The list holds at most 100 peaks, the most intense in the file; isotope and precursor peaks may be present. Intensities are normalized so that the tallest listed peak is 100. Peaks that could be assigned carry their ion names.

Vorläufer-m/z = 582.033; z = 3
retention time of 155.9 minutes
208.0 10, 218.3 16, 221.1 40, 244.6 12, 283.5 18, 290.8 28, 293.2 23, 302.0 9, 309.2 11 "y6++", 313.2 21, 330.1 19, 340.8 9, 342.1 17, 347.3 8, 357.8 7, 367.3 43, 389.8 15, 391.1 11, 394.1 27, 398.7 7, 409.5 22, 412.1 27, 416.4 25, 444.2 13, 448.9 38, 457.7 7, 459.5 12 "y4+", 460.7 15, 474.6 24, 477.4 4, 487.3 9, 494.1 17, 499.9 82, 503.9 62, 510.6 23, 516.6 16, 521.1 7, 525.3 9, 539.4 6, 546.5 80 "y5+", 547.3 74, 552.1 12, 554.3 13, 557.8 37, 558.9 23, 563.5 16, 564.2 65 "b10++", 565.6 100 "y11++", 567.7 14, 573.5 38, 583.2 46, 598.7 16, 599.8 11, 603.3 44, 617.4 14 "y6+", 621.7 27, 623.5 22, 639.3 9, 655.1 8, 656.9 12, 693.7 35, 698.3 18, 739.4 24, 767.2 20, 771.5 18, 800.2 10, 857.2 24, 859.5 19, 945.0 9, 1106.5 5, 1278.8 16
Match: LIKFLALISKASNTPK [fairly high]
Explained intensity: 17%
Bond coverage: 4 of 15
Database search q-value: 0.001
From protein: LisH domain-containing protein ARMC9 (ARMC9, Q7Z3E5)
Residues: 179-194
Protein's organism: Homo sapiens
Order not fixed by the main ion series: L1-L5, A6-K10, N13-K16

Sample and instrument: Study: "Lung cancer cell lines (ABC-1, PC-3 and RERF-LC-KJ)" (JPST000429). The sample was taken from Homo sapiens. Conditions of this sample: strain: RERF-LC-KJ; material: cells; health: lung adenocarcinoma. Protease used: trypsin. Acquired on LTQ Orbitrap with CID. Fragment masses are of low resolution, good to about 0.5 m/z.